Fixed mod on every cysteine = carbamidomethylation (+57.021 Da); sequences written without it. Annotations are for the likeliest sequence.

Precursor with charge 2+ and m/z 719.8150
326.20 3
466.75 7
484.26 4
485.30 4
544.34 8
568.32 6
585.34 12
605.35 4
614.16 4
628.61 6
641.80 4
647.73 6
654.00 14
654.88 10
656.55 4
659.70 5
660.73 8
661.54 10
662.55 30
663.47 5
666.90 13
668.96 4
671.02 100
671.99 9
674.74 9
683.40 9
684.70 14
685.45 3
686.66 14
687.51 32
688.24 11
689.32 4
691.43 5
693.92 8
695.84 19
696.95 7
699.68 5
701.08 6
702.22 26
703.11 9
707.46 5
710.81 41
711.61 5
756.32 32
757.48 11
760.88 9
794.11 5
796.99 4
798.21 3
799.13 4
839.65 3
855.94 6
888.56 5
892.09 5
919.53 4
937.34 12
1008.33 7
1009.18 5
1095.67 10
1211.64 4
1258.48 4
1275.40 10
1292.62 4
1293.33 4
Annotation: 544.34: y(5), 756.32: y(7), 937.34: y(8), 1008.33: y(9), 1095.67: y(10), 662.55: y(12) 2+, 683.40: b(6), 1292.62: b(12), 839.65: y(8)-H3PO4, 919.53: y(8)-H2O, 654.00: y(12)-H2O 2+, 326.20: b(3)-H2O, 484.26: b(5)-H2O, 585.34: b(6)-H3PO4, 1275.40: b(12)-NH3, 671.02: prec-H3PO4 2+, 710.81: prec-H2O 2+, 757.48: y(7) iso1, 1009.18: y(9) iso1
Peptide: NNDSAT[Phospho]PDGQIVK (99%)
Formula: C55H92N17O26P | Mass error: +1.2 ppm | Explained intensity: 48% | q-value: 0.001 | Order not shown by the fragments: N2-D3, P7-D8, G9-V12

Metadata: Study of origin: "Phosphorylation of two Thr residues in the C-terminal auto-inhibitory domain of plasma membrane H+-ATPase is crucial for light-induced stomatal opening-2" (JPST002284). Species of origin: Arabidopsis thaliana. Sample conditions: material: guard cell protoplasts; extract: phosphopeptide enrichment (HAMMOC titania). Proteolytic enzyme: trypsin. Instrument | LTQ Orbitrap. The fragment scans are low resolution (about ±0.5 m/z).